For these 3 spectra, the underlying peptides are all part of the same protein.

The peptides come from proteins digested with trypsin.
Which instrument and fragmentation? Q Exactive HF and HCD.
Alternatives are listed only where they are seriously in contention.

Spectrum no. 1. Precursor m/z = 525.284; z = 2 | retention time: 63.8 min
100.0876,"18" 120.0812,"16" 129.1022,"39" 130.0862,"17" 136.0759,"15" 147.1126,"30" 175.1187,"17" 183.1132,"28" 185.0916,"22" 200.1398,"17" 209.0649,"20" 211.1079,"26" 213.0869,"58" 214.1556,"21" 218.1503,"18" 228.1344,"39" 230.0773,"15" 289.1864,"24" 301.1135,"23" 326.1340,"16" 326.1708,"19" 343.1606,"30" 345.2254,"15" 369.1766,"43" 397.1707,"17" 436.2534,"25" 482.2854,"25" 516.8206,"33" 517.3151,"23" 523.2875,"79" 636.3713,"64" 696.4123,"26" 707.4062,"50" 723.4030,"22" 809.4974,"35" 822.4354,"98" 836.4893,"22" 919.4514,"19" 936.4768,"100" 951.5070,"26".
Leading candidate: INDALSFAAK
Est. probability: 0.99
Assigned peaks: 936.4768 is y9 | 822.4354 is y8 | 523.2875 is y5 | 636.3713 is y6 | 707.4062 is y7 | 228.1344 is b2 | 129.1022 is y1-18 | 147.1126 is y1 | 343.1606 is b3 | 211.1079 is b2-17 | 436.2534 is y4 | 289.1864 is y3 | 301.1135 is int. NDA | 919.4514 is y9-17 | 218.1503 is y2 | 130.0862 is y1-17 | 397.1707 is b4-17 | 200.1398 is a2 | 326.1340 is b3-17 | 120.0812 is F immonium | 230.0773 is int. ND
Probably mixed in: QLLTLHGIR (2+, m/z 525.82): 175.1187 is y1 | 345.2254 is y3 | 482.2854 is y4 | 696.4123 is y6 | 809.4974 is y7

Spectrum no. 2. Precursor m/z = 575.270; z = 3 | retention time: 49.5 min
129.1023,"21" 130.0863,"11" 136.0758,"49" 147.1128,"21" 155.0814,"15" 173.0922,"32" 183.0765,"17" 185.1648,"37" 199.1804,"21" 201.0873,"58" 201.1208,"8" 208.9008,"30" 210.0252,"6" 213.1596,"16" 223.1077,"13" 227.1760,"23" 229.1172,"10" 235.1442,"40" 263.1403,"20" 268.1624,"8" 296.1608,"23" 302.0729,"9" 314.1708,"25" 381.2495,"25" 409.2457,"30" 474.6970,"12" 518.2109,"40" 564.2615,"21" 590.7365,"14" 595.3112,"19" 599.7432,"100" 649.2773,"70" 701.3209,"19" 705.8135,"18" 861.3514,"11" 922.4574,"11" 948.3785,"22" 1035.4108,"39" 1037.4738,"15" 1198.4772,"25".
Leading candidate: EALLVYSSC[Carbamidomethyl]HSNSEK
Est. probability: 0.99
Assigned peaks: 599.7432 is y10^2 | 649.2773 is y11^2 | 201.0873 is b2 | 136.0758 is Y immonium | 235.1442 is int. VY-28 | 518.2109 is y9^2 | 1035.4108 is y9 | 185.1648 is int. LV-28 | 173.0922 is a2 | 409.2457 is b4-18 | 314.1708 is b3 | 1198.4772 is y10 | 296.1608 is b3-18 | 227.1760 is int. LL | 948.3785 is y8 | 129.1023 is y1-18 | 199.1804 is int. LL-28 | 147.1128 is y1 | 564.2615 is y5 | 263.1403 is int. VY | 701.3209 is y6 | 705.8135 is y12^2 | 183.0765 is b2-18 | 213.1596 is int. LV | 590.7365 is y10-18^2 | 474.6970 is y8^2 | 861.3514 is y7 | 130.0863 is y1-17

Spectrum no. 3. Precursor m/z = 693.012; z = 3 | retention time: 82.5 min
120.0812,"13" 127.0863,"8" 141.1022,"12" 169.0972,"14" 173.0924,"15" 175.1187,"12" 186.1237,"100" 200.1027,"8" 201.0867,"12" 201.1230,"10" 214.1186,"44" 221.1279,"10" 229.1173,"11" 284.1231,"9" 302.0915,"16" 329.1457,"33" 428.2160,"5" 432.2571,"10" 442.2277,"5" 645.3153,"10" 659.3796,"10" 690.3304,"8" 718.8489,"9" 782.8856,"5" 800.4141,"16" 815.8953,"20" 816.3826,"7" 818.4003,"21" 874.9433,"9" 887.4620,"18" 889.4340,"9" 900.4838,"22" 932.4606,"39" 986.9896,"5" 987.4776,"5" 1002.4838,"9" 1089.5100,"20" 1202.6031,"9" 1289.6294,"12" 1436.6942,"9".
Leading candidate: NVDIAQFSLSDSPVGDKER
Est. probability: 0.99
Assigned peaks: 186.1237 is a2 | 214.1186 is b2 | 932.4606 is y17^2 | 329.1457 is b3 | 818.4003 is y15^2 | 1089.5100 is y10 | 887.4620 is y8 | 800.4141 is y7 | 120.0812 is F immonium | 175.1187 is y1 | 1289.6294 is y12 | 229.1173 is int. DI | 432.2571 is y3 | 201.1230 is int. SL | 645.3153 is y12^2 | 1002.4838 is y9 | 718.8489 is y13^2 | 874.9433 is y16^2 | 1202.6031 is y11 | 1436.6942 is y13 | 200.1027 is int. AQ | 442.2277 is b4 | 782.8856 is y14^2 | 428.2160 is int. DIAQ

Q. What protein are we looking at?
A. Carbohydrate kinase PfkB domain-containing protein (BSQ49_12375, A0A3Q8CAV6, Liquorilactobacillus hordei).

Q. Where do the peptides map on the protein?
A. EALLVYSSCHSNSEK (117-131), NVDIAQFSLSDSPVGDKER (165-183), INDALSFAAK (259-268).

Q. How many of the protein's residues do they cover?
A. The peptides cover 44 of the 287 residues, i.e. 15%.